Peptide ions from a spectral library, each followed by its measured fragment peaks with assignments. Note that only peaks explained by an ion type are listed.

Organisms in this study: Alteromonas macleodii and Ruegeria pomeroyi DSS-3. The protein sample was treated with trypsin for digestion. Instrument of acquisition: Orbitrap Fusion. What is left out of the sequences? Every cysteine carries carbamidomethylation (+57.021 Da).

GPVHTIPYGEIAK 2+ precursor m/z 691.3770
<pre>
(155.081) 41 "b2"
(157.133) 38 "int IA-CO"
(185.128) 26 "int IA"
(218.150) 46 "y2"
(239.114) 24 "int HT"
(254.150) 17 "b3"
(331.233) 18 "y3"
(363.213) 21 "a4"
(391.207) 23 "b4"
(447.186) 30 "int PYGE"
(492.256) 21 "b5"
(555.799) 32 "y10-H2O 2+"
(564.805) 28 "y10 2+"
(587.329) 34 "b6-H2O"
(605.341) 28 "b6"
(682.373) 21 "prec-H2O 2+"
(777.414) 100 "y7"
(890.499) 30 "y8"
(991.550) 38 "y9"
(1051.515) 30 "b10"
(1128.601) 17 "y10"
</pre>
Conf.: very high, 99%